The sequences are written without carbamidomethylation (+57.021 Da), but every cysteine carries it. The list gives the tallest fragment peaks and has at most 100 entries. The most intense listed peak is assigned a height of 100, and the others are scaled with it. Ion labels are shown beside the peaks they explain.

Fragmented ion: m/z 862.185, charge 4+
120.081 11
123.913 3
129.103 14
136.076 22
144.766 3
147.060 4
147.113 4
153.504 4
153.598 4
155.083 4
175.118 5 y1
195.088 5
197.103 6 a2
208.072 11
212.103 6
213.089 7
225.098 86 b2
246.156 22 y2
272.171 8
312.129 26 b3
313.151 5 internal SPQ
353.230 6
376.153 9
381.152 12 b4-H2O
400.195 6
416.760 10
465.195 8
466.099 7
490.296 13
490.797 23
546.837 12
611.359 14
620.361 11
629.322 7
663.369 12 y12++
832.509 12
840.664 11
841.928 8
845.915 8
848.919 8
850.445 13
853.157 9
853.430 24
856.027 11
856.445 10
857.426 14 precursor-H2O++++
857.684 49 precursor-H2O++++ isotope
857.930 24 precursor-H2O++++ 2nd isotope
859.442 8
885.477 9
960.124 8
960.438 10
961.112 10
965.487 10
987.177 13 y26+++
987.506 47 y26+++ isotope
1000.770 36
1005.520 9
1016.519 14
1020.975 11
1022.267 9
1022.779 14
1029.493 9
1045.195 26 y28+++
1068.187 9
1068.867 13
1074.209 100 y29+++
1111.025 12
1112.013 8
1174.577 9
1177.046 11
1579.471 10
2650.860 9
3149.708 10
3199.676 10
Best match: SHSSSPQSVLWNRPQPSEDRLPSQQGLAEAR isolated at M+1 (confidence 60%) / other (confidence 40%)

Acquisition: The sample is from Homo sapiens. Digestion: trypsin. Spectra were acquired by HCD fragmentation.